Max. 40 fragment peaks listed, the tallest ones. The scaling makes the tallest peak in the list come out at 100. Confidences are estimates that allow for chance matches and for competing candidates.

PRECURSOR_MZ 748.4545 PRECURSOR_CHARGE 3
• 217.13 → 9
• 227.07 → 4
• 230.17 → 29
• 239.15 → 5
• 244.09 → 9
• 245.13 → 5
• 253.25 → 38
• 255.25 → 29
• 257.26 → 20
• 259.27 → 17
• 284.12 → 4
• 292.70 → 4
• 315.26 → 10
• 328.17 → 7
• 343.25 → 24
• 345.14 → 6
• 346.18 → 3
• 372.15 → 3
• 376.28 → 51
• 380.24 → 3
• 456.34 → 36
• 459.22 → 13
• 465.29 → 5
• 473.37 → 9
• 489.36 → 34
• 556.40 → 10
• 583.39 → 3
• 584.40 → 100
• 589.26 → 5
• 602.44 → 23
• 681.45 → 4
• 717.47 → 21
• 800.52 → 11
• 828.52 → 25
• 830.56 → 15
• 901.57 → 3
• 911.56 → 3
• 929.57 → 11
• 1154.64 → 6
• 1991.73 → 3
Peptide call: [TMT6plex]-ILQPFTQDQLLDLLK[TMT6plex]
P(correct): 0.99
PTMs: a TMT 6/10/11-plex tag on the N-terminus and a TMT 6/10/11-plex tag on K15
Molecular formula: C99[13C]8H177N21[15N]2O28
Explained intensity: 75%
Bond coverage: 11 of 14
Protein's organism: Pisum sativum
Fragment annotation: b(3) = 584.40, y(1) = 376.28, b(2) = 456.34, y(2) = 489.36, whole tag = 230.17, b(5) = 828.52, b(1) = 343.25, y(3) = 602.44, y(4) = 717.47, y(5) = 830.56, b(6) = 929.57, a(5) = 800.52, a(3) = 556.40, a(1) = 315.26, QD internal = 244.09, PF-CO internal = 217.13, PFT-H2O internal = 328.17, TQD internal = 345.14, b(8)-H2O = 1154.64, PFTQD internal = 589.26, PF internal = 245.13, b(4) = 681.45, PFT internal = 346.18, b(6)-H2O = 911.56, a(6) = 901.57, QDQ internal = 372.15

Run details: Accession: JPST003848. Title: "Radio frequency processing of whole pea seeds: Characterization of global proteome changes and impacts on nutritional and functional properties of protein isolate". The analysed material came from Lathyrus oleraceus subsp. oleraceus. Conditions of this sample: material: seed protein isolate. The protein sample was treated with trypsin for digestion. The spectra were recorded on Q Exactive.